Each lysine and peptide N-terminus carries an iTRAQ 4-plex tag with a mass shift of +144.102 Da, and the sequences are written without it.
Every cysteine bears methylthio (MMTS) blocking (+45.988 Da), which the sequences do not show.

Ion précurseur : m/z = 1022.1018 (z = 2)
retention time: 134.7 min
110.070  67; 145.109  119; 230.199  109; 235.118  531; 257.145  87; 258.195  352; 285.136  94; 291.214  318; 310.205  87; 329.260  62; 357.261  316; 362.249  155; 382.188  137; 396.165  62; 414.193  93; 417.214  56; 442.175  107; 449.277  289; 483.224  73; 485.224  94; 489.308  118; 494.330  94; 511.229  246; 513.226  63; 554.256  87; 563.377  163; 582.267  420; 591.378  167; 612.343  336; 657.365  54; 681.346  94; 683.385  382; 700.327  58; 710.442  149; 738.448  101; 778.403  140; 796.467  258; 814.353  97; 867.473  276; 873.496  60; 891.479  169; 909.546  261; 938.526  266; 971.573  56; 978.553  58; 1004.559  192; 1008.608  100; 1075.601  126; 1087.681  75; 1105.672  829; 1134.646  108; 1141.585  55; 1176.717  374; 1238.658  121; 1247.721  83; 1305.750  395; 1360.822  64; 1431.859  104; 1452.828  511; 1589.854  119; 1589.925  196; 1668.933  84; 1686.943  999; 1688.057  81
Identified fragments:
291.214,y1 +K
362.249,y2 +A
449.277,y3 +S
612.343,y4 +Y
683.385,y5 +A
796.467,y6 +L
909.546,y7 +L
1008.608,y8 +V
1105.672,y9 +P
1176.717,y10 +A
1305.750,y11 +E
1452.828,y12 +F
1589.854,y13 +H
1686.943,y14 +P
258.195,b1 +L
357.261,b2 +V
591.378,b4 +PH
738.448,b5 +F
867.473,b6 +E
938.526,b7 +A
1134.646,b9 +PV
1247.721,b10 +L
1360.822,b11 +L
1431.859,b12 +A
1087.681,y9-H2O
1668.933,y14-H2O
230.199,a1
563.377,a4
710.442,a5
235.118,internal PH
285.136,internal HF
382.188,internal PHF
494.330,internal PVLLA
511.229,internal PHFE
582.267,internal PHFEA
110.070,imm H
145.109,tag ion
Proposed sequence: LVPHFEAPVLLAYSAK - high, 99%
Modified residues: only the fixed ones
Elemental formula: C93[13C]6H155N21[15N]2O23
Calculated mass: 2042.1808 Da
Share of listed intensity explained: 79%
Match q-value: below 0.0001
Source protein: Glutamine synthetase (glnA, P07804)
Residues: 322-337

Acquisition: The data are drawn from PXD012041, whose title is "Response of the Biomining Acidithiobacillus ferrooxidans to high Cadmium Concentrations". Origin (species): Acidithiobacillus ferrooxidans ATCC 53993. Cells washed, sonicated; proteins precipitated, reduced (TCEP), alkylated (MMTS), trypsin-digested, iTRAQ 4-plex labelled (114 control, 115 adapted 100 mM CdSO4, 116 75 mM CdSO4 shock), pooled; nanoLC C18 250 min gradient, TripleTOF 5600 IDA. Recorded for this sample: strain: ATCC 53993; material: cells; itraq mix: control (114), adapted to 100 mM CdSO4 (115), 60 min shock in 75 mM CdSO4 (116). Proteins were proteolysed with trypsin. Data acquired on TripleTOF 5600.